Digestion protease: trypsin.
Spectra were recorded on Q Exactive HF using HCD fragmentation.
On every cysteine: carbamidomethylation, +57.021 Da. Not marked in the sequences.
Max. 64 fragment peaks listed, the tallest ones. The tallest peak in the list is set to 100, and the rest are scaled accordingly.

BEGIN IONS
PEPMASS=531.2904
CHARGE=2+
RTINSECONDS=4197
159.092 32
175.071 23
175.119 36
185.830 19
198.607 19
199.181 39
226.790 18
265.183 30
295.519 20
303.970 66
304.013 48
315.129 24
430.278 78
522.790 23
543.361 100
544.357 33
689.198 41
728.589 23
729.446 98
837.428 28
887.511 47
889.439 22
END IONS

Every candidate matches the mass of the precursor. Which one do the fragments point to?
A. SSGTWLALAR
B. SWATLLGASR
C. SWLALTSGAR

Answer A: SSGTWLALAR. Ion types: b and y; matched: 6 for A, 1 for B and 1 for C.

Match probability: 99%
Peaks accounted for: Imm-W at 159.092; b2 at 175.071; y1 at 175.119; b4-H2O at 315.129; y4 at 430.278; y5 at 543.361; y6 at 729.446; y8 at 887.511